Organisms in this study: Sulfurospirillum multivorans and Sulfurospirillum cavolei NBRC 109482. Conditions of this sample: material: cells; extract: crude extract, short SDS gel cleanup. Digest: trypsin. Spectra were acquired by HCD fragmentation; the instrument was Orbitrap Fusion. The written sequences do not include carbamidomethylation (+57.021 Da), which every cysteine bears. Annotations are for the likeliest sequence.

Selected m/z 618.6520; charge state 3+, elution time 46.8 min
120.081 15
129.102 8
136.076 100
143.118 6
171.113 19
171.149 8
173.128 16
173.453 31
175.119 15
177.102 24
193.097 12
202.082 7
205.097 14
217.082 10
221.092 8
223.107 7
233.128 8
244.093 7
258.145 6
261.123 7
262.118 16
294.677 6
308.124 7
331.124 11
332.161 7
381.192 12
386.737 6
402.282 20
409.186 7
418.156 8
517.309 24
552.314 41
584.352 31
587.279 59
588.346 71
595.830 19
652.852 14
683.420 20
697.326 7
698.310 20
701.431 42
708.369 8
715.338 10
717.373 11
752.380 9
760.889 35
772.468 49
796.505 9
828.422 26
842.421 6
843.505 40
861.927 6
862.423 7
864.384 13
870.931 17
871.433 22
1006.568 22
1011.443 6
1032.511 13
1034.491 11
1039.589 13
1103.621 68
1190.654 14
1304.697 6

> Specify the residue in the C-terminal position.
Arginine, i.e. R.

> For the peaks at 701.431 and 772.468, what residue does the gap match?
A residue mass of 71.037, that of alanine (A), matches the observed gap of 71.037.

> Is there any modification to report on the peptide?
None to report.

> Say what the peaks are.
y1: 175.119
y3: 402.282
y4: 517.309
y5: 588.346
y5²⁺: 294.677
y6: 701.431
y7: 772.468
y7²⁺: 386.737
y8: 843.505
y9: 1006.568
y10: 1103.621
y10²⁺: 552.314
y11: 1190.654
y11²⁺: 595.830
y12: 1304.697
y12²⁺: 652.852
y13²⁺: 717.373
y14²⁺: 760.889
y15²⁺: 842.421
y16²⁺: 870.931
b2: 171.113
b9: 1011.443
y6-H2O: 683.420
y13-H2O²⁺: 708.369
y14-NH3²⁺: 752.380
y16-H2O²⁺: 861.927
y16-NH3²⁺: 862.423
a2: 143.118
GY-CO internal: 193.097
NS internal: 202.082
SE internal: 217.082
GY internal: 221.092
PY-CO internal: 233.128
EN internal: 244.093
PY internal: 261.123
GYS internal: 308.124
SEN internal: 331.124
PYA internal: 332.161
SENS internal: 418.156
Y immonium: 136.076
y16²⁺ isotope: 871.433

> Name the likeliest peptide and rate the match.
IGYSENSPYAAIADVKR
Certainty: 0.99
Looks chimeric with: GFGFIQPNDGGK (2+, m/z 618.80): b2 205.097, b3 262.118, b4 409.186, y6 587.279, y7 715.338, y8 828.422, y10 1032.511